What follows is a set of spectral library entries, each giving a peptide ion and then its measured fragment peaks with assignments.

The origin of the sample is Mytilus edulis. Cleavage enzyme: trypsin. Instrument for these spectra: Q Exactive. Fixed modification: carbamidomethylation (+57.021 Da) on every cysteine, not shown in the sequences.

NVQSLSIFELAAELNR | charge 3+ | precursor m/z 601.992
129.102 = 9
136.076 = 9
143.081 = 5 <AA internal>
147.113 = 7
169.098 = 6
175.119 = 23 <y1>
185.130 = 4 <LA internal>
186.124 = 34 <a2>
197.129 = 6
198.087 = 5
201.124 = 9 <SL internal>
214.119 = 7 <b2>
215.140 = 6 <EL-CO internal>
243.134 = 7 <EL internal>
272.136 = 5 <y2-NH3>
277.117 = 17 <FE internal>
289.160 = 7 <y2>
328.997 = 4
342.176 = 9 <b3>
343.162 = 6
381.178 = 6
402.247 = 36 <y3>
458.237 = 19
495.227 = 5
524.284 = 7 <b5-H2O>
525.277 = 7 <b5-NH3>
531.291 = 36 <y4>
584.320 = 5 <y5-H2O>
593.309 = 8
611.316 = 6 <b6-H2O>
612.306 = 7 <b6-NH3>
629.330 = 9 <b6>
673.365 = 100 <y6>
706.385 = 7
742.413 = 6 <b7>
786.447 = 49 <y7>
915.484 = 37 <y8>
1001.526 = 7
1062.564 = 19 <y9>
1219.862 = 6
Posterior probability: 99%

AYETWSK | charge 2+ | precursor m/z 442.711
70.065 = 2
72.081 = 4
84.045 = 2 <immonium E-H2O>
84.081 = 9 <immonium K-NH3>
86.097 = 12
102.055 = 3 <immonium E>
104.053 = 2
110.071 = 6
120.080 = 5
129.102 = 11 <y1-H2O>
130.065 = 3
130.086 = 6 <y1-NH3>
136.075 = 100 <immonium Y>
147.112 = 9 <y1>
159.091 = 21 <immonium W>
159.112 = 12
173.127 = 3
175.118 = 2
187.086 = 2
207.112 = 64 <a2>
209.103 = 2
216.133 = 4 <y2-H2O>
234.144 = 20 <y2>
235.107 = 7 <b2>
260.138 = 4 <TW-CO internal>
265.118 = 4 <YE-CO internal>
274.117 = 2 <WS internal>
288.134 = 3 <TW internal>
293.113 = 3 <YE internal>
394.160 = 2 <YET internal>
399.165 = 5
420.223 = 12 <y3>
494.235 = 2
521.270 = 12 <y4>
614.291 = 2
632.303 = 11 <y5-H2O>
650.312 = 21 <y5>
663.321 = 2
746.359 = 2
813.375 = 4 <y6>
Posterior probability: 99%